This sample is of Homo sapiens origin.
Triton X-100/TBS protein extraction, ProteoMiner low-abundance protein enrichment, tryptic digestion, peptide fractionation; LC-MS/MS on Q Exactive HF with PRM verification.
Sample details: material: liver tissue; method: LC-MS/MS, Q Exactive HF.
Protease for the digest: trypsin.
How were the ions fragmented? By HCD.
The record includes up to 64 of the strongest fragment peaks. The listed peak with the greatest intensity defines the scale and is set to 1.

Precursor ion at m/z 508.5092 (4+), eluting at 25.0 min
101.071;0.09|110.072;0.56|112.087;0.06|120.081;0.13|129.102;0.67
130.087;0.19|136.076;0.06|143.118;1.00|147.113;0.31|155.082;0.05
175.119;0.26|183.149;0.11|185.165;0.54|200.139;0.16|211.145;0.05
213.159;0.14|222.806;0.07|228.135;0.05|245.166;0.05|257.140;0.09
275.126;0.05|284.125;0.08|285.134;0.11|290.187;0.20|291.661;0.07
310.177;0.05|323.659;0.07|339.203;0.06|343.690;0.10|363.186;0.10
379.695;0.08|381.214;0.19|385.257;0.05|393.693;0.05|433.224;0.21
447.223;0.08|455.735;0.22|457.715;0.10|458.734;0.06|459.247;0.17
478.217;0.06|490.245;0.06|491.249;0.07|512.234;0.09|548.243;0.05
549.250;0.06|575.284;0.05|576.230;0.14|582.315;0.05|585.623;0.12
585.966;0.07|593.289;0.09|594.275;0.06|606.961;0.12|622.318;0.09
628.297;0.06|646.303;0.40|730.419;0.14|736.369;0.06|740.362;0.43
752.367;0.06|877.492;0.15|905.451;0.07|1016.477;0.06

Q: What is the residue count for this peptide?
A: It has 18 residues.

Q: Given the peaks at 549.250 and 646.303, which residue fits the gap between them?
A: A difference of 97.053 is observed; it matches proline (P), residue mass 97.053.

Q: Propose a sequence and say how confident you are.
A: VLPGM[Oxidation]HHPIQMKPADSEK [secure, 98%]

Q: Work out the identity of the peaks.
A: Imm-Q 101.071 | Imm-H 110.072 | y(1)-H2O 129.102 | y(1)-NH3 130.087 | y(1) 147.113 | a(2) 185.165 | b(2) 213.159 | y(5) 2+ 275.126 | int(PAD) 284.125 | y(6) 2+ 323.659 | int(PIQ) 339.203 | y(3) 363.186 | y(4) 478.217 | y(5) 549.250 | int(PGM[Oxidation]HH) 576.230 | b(16) 3+ 585.966 | y(16) 3+ 606.961 | y(11) 2+ 622.318 | y(6)-H2O 628.297 | y(6) 646.303 | y(8) 905.451 | y(9)-NH3 1016.477

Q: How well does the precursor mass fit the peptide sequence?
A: theoretical_mz=508.5092; error=0.0 ppm.

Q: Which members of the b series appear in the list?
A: b2 and b16.

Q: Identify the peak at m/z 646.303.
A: The ion y(6) gives the peak at m/z 646.303; it corresponds to the last 6 residues (PADSEK), charge 1+.

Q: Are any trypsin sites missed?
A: Missed sites: 0.